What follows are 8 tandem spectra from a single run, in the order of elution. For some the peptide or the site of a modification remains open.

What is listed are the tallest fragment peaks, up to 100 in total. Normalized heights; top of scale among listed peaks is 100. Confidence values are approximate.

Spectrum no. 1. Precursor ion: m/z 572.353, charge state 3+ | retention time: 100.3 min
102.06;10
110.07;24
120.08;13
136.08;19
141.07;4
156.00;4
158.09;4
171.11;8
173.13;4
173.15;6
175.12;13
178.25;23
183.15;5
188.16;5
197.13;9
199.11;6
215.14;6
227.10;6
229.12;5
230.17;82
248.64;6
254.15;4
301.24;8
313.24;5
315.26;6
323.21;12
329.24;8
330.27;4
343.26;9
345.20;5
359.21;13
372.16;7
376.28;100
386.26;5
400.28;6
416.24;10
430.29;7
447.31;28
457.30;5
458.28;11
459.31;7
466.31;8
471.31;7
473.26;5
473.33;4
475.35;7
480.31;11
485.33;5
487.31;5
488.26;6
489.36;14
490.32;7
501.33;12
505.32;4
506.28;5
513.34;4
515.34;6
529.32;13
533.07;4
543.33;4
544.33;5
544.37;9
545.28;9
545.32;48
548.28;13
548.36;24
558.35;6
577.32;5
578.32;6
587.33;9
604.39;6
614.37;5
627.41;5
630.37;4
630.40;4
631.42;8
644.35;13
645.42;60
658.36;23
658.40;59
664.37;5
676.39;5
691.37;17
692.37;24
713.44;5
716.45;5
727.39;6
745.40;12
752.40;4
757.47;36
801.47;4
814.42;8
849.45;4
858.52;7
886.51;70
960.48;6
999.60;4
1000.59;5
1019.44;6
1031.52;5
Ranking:
* [TMT6plex]-SLDLVEIAPTAK[TMT6plex] 99%
Chemical formula: C72[13C]8H137N15[15N]2O23; Backbone bonds with an ion: 10 of 11; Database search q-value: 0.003; From protein: Translation initiation factor IF-3 (infC, B8FZK0); Protein positions: 69-80
Assigned peaks: y(1) = 376.28; y(2) = 447.31; y(3) = 548.36; y(4) = 645.42; y(4) 2+ = 323.21; y(5) = 716.45; b(2) = 430.29; b(3) = 545.32; b(4) = 658.40; b(5) = 757.47; b(6) = 886.51; b(7) = 999.60; y(4)-H2O = 627.41; a(4) = 630.40; a(6) = 858.52; immonium E = 102.06; cleaved tag = 230.17

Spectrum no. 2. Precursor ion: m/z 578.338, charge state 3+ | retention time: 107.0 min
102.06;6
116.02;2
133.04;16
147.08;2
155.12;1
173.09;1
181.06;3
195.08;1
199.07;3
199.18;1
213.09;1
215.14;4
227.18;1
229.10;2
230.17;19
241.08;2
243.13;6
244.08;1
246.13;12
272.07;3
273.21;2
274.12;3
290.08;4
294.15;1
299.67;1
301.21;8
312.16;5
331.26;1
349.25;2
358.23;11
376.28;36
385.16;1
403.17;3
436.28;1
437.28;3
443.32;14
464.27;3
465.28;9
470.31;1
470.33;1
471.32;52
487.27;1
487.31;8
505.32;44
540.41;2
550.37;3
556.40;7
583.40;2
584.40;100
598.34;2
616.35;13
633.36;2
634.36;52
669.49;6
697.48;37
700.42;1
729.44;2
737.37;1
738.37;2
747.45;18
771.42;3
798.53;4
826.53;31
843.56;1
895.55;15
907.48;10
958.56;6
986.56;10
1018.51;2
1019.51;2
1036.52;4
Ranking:
* [TMT6plex]-AGILIEC[Carbamidomethyl]LEEK[TMT6plex] 99%
Chemical formula: C71[13C]8H135N15[15N]2O23S; Backbone bonds with an ion: 10 of 10; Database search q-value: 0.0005; From protein: Precorrin-3B C17-methyltransferase (Dhaf_1300, B8G238); Protein positions: 98-108
Assigned peaks: y(1) = 376.28; y(2) = 505.32; y(3) = 634.36; y(4) = 747.45; y(5) = 907.48; y(6) = 1036.52; b(1) = 301.21; b(2) = 358.23; b(3) = 471.32; b(4) = 584.40; b(5) = 697.48; b(6) = 826.53; b(7) = 986.56; y(2)-H2O = 487.31; y(3)-H2O = 616.35; y(4)-H2O = 729.44; y(6)-H2O = 1018.51; a(1) = 273.21; a(3) = 443.32; a(4) = 556.40; a(5) = 669.49; a(6) = 798.53; a(7) = 958.56; IL-CO internal = 199.18; IE-CO internal = 215.14; IL internal = 227.18; IE internal = 243.13; C[Carbamidomethyl]L-CO internal = 246.13; EC[Carbamidomethyl]-H2O internal = 272.07; C[Carbamidomethyl]L internal = 274.12; EC[Carbamidomethyl] internal = 290.08; IEC[Carbamidomethyl]-H2O internal = 385.16; IEC[Carbamidomethyl] internal = 403.17; immonium E = 102.06; immonium C(cam) = 133.04; cleaved tag = 230.17; y(6)-H2O isotope = 1019.51

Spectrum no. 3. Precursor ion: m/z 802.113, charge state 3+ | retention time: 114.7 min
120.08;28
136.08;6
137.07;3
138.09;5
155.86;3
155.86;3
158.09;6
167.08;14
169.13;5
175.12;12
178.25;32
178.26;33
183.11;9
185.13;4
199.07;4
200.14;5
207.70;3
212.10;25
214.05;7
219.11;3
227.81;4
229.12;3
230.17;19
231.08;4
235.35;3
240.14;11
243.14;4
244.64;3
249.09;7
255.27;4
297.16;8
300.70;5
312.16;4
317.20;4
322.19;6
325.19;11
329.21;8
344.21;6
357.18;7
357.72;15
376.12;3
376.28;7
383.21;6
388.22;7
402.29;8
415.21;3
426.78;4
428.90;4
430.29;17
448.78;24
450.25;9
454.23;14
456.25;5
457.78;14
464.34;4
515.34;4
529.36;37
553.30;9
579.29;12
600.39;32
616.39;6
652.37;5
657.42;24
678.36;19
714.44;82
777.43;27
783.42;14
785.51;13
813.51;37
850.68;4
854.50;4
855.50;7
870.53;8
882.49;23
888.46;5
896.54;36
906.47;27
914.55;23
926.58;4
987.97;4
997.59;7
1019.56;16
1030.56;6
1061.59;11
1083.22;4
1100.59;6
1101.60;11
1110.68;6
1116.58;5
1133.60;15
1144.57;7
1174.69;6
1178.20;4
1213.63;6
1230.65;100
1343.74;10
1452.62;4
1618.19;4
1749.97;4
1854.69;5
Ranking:
* [TMT6plex]-SIVAGGVTM[Oxidation]LPNIEVVEQFR 99%
Chemical formula: C104[13C]4H179N26[15N]O32S; Backbone bonds with an ion: 19 of 19; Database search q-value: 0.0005; From protein: Hydrogen:quinone oxidoreductase (Dhaf_2742, B8FWF6); Protein positions: 200-219
Assigned peaks: y(1) = 175.12; y(2) = 322.19; y(3) = 450.25; y(4) = 579.29; y(5) = 678.36; y(6) = 777.43; y(7) = 906.47; y(8) = 1019.56; y(9) = 1133.60; y(10) = 1230.65; y(11) = 1343.74; b(1) = 317.20; b(2) = 430.29; b(3) = 529.36; b(4) = 600.39; b(5) = 657.42; b(6) = 714.44; b(7) = 813.51; b(8) = 914.55; b(9) = 1061.59; y(1)-NH3 = 158.09; y(7)-H2O = 888.46; y(9)-NH3 = 1116.58; y(10)-NH3 = 1213.63; b(8)-H2O = 896.54; b(9)-CH4SO = 997.59; b(10)-CH4SO = 1110.68; a(2) = 402.29; a(7) = 785.51; PN internal = 212.10; EV internal = 229.12; TM[Oxidation]-H2O internal = 231.08; IE internal = 243.14; TM[Oxidation] internal = 249.09; LPN internal = 325.19; NIE internal = 357.18; PNIE internal = 454.23; NIEV internal = 456.25; PNIEV internal = 553.30; PNIEVV internal = 652.37; immonium F = 120.08; cleaved tag = 230.17

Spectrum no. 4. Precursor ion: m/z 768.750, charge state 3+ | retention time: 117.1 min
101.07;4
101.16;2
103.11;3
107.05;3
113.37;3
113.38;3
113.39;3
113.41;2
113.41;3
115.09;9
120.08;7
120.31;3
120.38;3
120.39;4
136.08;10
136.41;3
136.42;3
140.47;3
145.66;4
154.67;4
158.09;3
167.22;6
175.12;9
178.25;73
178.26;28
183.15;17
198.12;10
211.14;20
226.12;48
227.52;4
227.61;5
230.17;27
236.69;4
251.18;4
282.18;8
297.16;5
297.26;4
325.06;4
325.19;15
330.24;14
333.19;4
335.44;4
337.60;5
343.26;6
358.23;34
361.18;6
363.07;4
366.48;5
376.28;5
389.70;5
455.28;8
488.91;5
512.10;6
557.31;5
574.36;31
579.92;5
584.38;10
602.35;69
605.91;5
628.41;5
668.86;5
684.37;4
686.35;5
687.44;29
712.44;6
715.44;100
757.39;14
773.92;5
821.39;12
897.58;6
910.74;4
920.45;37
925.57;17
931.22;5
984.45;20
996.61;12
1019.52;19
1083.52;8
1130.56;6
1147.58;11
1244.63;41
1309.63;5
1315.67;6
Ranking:
* [TMT6plex]-GAPFLPLAPQVYAEM[Oxidation]LGER 99%
Chemical formula: C103[13C]4H167N24[15N]O29S; Backbone bonds with an ion: 11 of 18; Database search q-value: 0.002; From protein: Phosphoenolpyruvate carboxykinase (ATP) (pckA, B8FZX0); Protein positions: 381-399
Assigned peaks: y(1) = 175.12; y(3) = 361.18; y(7) = 821.39; y(8) = 984.45; y(9) = 1083.52; b(2) = 358.23; b(3) = 455.28; b(4) = 602.35; b(5) = 715.44; b(7) = 925.57; b(8) = 996.61; y(1)-NH3 = 158.09; y(5)-CH4SO = 557.31; y(6)-CH4SO = 686.35; y(7)-CH4SO = 757.39; y(8)-CH4SO = 920.45; y(9)-CH4SO = 1019.52; y(10)-CH4SO = 1147.58; y(11)-CH4SO = 1244.63; y(12)-CH4SO = 1315.67; a(2) = 330.24; a(4) = 574.36; a(5) = 687.44; a(7) = 897.58; PLA internal = 282.18; APQ internal = 297.16; PQV internal = 325.19; immonium Q = 101.07; immonium F = 120.08; immonium Y = 136.08; cleaved tag = 230.17

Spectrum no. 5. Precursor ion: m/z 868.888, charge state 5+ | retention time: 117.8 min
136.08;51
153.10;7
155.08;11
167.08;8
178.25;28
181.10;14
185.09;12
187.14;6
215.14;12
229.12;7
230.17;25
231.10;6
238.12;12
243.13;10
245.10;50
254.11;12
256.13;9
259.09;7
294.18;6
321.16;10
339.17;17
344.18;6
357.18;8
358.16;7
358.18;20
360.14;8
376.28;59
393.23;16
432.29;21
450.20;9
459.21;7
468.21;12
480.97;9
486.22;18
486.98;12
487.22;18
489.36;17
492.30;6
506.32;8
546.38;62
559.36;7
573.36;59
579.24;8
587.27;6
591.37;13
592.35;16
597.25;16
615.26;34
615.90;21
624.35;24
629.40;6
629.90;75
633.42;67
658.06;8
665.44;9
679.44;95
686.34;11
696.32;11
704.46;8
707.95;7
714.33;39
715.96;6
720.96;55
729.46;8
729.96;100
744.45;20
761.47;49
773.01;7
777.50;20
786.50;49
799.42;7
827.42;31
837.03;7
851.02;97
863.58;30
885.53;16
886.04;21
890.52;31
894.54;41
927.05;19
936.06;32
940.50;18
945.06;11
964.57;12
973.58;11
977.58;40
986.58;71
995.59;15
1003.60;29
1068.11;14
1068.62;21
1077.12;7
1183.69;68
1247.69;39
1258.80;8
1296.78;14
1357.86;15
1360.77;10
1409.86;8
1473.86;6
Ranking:
* [TMT6plex]-YLK[TMT6plex]PGQLVTLESTTYPGTTEEVILPM[Oxidation]LEQSGLK[TMT6plex] at M+1 80%
* [TMT6plex]-YLK[TMT6plex]PGQLVTLESTTYPGTTEEVILP[Oxidation]MLEQSGLK[TMT6plex] at M+1 15%
From protein: Nucleotide sugar dehydrogenase (Dhaf_4504, B8FWK7); Protein positions: 133-165
Assigned peaks, assuming the first: y(1) = 376.28; y(2) = 489.36; y(3) = 546.38; y(4) = 633.42; y(5) = 761.47; y(6) = 890.52; y(7) = 1003.60; y(9) = 1247.69; y(9) 2+ = 624.35; y(10) = 1360.77; y(11) = 1473.86; b(1) = 393.23; b(2) = 506.32; b(3) = 863.58; b(3) 2+ = 432.29; b(6) 2+ = 573.36; b(7) = 1258.80; b(7) 2+ = 629.90; b(8) = 1357.86; b(8) 2+ = 679.44; b(9) 2+ = 729.96; b(10) 2+ = 786.50; b(11) 2+ = 851.02; b(12) 2+ = 894.54; b(13) 2+ = 945.06; b(14) 2+ = 995.59; b(15) 2+ = 1077.12; y(5)-NH3 = 744.45; y(7)-NH3 = 986.58; y(9)-CH4SO = 1183.69; y(9)-CH4SO 2+ = 592.35; y(10)-CH4SO = 1296.78; y(11)-CH4SO = 1409.86; b(9)-H2O 2+ = 720.96; b(10)-H2O 2+ = 777.50; b(12)-H2O 2+ = 885.53; b(13)-H2O 2+ = 936.06; b(15)-H2O 2+ = 1068.11; PG internal = 155.08; TL-CO internal = 187.14; TL internal = 215.14; EV internal = 229.12; TE internal = 231.10; PGT-H2O internal = 238.12; LE internal = 243.13; PM[Oxidation] internal = 245.10; PGT internal = 256.13; EE internal = 259.09; TLE internal = 344.18; PGTT internal = 357.18; EEV internal = 358.16; LPM[Oxidation] internal = 358.18; TEE internal = 360.14; TEEV internal = 459.21; PGTTE internal = 486.22; PM[Oxidation]LE internal = 487.22; PGTTEE internal = 615.26; immonium Y = 136.08; cleaved tag = 230.17; b(12)-H2O 2+ isotope = 886.04; b(15)-H2O 2+ isotope = 1068.62

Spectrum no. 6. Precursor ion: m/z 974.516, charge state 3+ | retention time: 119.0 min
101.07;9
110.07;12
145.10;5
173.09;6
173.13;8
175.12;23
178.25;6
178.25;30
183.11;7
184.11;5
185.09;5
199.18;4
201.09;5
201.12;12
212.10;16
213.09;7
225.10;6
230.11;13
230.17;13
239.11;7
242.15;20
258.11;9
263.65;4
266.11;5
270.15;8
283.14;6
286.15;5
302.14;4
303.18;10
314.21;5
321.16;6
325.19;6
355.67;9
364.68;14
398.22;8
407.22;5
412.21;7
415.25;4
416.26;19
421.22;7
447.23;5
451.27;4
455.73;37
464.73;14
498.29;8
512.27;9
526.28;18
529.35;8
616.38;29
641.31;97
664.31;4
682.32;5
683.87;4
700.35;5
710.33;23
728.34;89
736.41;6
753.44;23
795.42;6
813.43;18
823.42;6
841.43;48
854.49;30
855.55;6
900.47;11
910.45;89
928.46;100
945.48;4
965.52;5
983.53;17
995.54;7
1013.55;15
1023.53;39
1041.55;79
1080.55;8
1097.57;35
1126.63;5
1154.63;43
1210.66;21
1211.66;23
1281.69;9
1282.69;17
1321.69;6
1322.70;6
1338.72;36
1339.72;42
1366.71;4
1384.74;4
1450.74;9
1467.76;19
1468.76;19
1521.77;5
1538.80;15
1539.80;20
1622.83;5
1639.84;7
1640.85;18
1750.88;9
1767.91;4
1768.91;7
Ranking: no confident match

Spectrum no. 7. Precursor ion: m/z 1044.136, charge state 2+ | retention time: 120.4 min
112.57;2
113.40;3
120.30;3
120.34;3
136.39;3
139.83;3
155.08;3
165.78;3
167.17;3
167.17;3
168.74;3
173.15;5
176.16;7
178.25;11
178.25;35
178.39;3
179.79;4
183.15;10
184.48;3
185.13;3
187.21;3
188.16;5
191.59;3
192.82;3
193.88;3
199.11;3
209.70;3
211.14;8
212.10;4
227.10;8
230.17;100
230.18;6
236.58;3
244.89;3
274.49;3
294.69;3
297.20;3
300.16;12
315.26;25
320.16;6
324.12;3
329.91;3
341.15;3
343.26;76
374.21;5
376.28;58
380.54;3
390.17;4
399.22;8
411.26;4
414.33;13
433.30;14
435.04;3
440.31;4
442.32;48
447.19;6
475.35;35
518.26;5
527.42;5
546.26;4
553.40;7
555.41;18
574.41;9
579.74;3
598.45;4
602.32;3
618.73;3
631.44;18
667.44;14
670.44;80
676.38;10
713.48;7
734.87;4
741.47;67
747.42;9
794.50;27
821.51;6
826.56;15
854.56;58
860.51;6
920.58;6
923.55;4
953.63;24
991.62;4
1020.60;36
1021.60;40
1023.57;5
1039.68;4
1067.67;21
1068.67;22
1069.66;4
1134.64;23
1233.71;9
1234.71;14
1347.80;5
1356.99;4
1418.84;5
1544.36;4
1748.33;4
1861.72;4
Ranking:
* [TMT6plex]-LVLDALVNPEYGVVK[TMT6plex] 99%
Chemical formula: C92[13C]8H165N19[15N]2O26; Backbone bonds with an ion: 14 of 14; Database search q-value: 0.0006; From protein: Acetate kinase (ackA, B8FRT2); Protein positions: 66-80
Assigned peaks: y(1) = 376.28; y(2) = 475.35; y(3) = 574.41; y(4) = 631.44; y(5) = 794.50; y(6) = 923.55; y(7) = 1020.60; y(8) = 1134.64; y(9) = 1233.71; b(1) = 343.26; b(2) = 442.32; b(3) = 555.41; b(4) = 670.44; b(5) = 741.47; b(6) = 854.56; b(7) = 953.63; b(8) = 1067.67; a(1) = 315.26; a(2) = 414.33; a(3) = 527.42; a(5) = 713.48; a(6) = 826.56; a(8) = 1039.68; AL internal = 185.13; PE-CO internal = 199.11; NP internal = 212.10; PE internal = 227.10; LDA internal = 300.16; YGV internal = 320.16; NPE internal = 341.15; PEY internal = 390.17; VLDA internal = 399.22; PEYG internal = 447.19; PEYGV internal = 546.26; cleaved tag = 230.17; y(7) isotope = 1021.60; b(8) isotope = 1068.67

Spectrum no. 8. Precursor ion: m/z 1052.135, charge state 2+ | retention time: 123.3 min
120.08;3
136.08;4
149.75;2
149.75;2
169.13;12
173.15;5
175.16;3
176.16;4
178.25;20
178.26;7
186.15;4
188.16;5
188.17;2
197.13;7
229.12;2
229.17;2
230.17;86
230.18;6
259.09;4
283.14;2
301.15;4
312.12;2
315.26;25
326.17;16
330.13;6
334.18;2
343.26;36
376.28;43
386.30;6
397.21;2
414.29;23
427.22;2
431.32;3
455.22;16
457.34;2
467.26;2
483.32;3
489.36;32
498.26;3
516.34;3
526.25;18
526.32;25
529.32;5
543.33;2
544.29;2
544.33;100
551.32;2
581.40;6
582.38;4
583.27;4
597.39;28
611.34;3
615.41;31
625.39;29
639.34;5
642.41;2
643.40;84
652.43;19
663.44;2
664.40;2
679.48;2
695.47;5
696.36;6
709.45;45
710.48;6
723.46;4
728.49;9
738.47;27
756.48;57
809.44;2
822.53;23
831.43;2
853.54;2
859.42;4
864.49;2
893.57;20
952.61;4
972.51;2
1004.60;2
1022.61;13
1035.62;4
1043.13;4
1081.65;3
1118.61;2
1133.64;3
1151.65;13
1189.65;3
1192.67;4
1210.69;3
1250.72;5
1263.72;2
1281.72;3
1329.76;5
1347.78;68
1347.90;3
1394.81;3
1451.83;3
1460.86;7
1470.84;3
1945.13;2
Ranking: not identified

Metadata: The sample was sourced from Desulfitobacterium hafniense DCB-2. Experimental condition: strain: DCB-2; material: cells; extract: OFF-Gel peptide fraction; fraction: 02. Peptides were produced with trypsin as the protease. Mass spectrometer: Orbitrap Fusion Lumos. Fragmentation method: HCD.